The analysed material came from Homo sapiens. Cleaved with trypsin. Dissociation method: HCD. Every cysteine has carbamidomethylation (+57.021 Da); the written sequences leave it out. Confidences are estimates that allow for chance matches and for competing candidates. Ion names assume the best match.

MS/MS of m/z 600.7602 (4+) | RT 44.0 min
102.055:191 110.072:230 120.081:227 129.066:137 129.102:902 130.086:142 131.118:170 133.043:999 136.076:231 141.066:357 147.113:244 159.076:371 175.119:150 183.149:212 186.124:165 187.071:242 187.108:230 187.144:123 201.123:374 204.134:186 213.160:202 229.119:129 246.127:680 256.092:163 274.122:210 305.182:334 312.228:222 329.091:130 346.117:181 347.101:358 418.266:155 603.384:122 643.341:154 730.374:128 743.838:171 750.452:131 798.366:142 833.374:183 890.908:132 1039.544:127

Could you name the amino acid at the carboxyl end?
Lysine [K].

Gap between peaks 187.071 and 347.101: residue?
Delta = 160.030; match: cysteine (C) with carbamidomethylation (residue mass 160.031).

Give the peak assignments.
147.11: y1+
204.13: y2+
305.18: y3+
418.27: y4+
603.38: y6+
750.45: y7+
1039.54: y10+
798.37: y14++
890.91: y16++
187.07: b2+
347.10: b3+
129.10: y1-H2O+
130.09: y1-NH3+
186.12: y2-H2O+
187.11: y2-NH3+
201.12: y4-NH3++
329.09: b3-H2O+
159.08: a2+
346.12: internal-CGQ
102.06: imm(E)
110.07: imm(H)
120.08: imm(F)
133.04: imm(C(cam))

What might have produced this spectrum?
* GECLCGQCVCHSSDFGKITGK [very high]

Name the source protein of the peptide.
Integrin beta-3 (ITGB3, P05106), residues 525 to 545.

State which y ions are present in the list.
y1, y2, y3, y4, y6, y7, y10, y14 and y16.